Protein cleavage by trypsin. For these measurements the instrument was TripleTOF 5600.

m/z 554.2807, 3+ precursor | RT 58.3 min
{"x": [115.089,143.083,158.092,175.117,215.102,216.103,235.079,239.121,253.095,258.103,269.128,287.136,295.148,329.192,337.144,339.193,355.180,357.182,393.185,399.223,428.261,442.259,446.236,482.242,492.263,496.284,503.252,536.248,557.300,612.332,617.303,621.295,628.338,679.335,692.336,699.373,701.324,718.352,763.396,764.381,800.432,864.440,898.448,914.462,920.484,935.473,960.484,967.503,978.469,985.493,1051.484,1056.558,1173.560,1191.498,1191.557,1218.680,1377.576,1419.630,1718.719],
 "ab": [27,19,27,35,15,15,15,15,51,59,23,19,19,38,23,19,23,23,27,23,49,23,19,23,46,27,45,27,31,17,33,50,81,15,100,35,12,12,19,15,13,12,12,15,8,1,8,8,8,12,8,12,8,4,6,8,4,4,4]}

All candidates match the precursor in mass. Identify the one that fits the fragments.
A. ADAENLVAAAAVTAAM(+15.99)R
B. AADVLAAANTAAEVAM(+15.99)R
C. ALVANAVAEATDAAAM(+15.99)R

Candidate B.

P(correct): 99%
Annotated peaks: b2 (143.083), y1-NH3 (158.092), y1 (175.117), b3 (258.103), y3-CH4SO (329.192), b4 (357.182), y3 (393.185), int(ADVL) (399.223), y4-CH4SO (428.261), y4 (492.263), y5-CH4SO (557.300), b7 (612.332), y5 (621.295), y6-CH4SO (628.338), y6 (692.336), y7-CH4SO (699.373), y8 (864.440), b10 (898.448), y9-CH4SO (914.462), y9 (978.469), y12-H2O (1173.560), y12 (1191.557)